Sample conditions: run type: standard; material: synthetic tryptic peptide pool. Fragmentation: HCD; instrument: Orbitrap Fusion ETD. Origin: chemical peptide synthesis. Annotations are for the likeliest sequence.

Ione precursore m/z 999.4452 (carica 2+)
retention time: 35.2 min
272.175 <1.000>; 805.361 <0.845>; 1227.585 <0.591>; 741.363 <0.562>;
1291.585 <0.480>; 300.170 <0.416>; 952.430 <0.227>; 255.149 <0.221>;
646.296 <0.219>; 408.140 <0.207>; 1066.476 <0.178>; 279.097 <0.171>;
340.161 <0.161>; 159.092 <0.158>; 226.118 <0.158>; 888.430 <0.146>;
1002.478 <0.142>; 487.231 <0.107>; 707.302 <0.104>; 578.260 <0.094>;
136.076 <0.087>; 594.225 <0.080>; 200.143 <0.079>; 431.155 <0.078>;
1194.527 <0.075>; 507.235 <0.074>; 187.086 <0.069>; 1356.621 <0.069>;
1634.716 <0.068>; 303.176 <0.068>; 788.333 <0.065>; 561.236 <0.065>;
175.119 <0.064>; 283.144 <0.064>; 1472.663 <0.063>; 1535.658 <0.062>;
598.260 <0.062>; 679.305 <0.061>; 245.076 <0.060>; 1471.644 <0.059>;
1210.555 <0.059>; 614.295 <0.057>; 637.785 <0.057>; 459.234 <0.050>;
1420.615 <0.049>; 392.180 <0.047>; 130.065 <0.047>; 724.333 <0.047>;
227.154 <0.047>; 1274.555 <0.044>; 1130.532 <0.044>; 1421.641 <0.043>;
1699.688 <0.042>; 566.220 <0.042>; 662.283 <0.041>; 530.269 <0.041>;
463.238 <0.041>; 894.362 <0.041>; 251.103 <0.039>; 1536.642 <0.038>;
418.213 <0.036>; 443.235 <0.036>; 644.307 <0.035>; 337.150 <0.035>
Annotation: 175.12 y1, 303.18 y2, 507.24 y4, 805.36 y7, 952.43 y8, 1066.48 y9, 1194.53 y10, 1291.59 y11, 646.30 y11^2+, 1420.62 y12, 1535.66 y13, 300.17 b2, 463.24 b3, 578.26 b4, 707.30 b5, 443.24 y4-CH4SO, 530.27 y5-CH4SO, 644.31 y6-CH4SO, 741.36 y7-CH4SO, 788.33 y7-NH3, 888.43 y8-CH4SO, 1002.48 y9-CH4SO, 1130.53 y10-CH4SO, 1227.59 y11-CH4SO, 1274.56 y11-NH3, 614.30 y11-CH4SO^2+, 637.79 y11-NH3^2+, 1356.62 y12-CH4SO, 1471.64 y13-CH4SO, 1634.72 y14-CH4SO, 272.18 a2, 679.31 a5, 226.12 PQ internal, 245.08 DE internal, 251.10 YD-CO internal, 279.10 YD internal, 340.16 PQN internal, 392.18 IYD internal, 408.14 YDE internal, 487.23 PQNF internal, 136.08 Y immonium, 159.09 W immonium, 1421.64 y12 M+1, 1472.66 y13-CH4SO M+1, 1536.64 y13 M+1
Possible sequences:
  WIYDEPQNFPNSGM[Oxidation]QR	very high, 99%
Mods: oxidation on M14; Chemical formula: C88H124N24O28S; Monoisotopic mass: 1996.8738 Da; Bond coverage: 11 of 15; Stretches of unproven order: W1-I2, P10-S12, G13-M14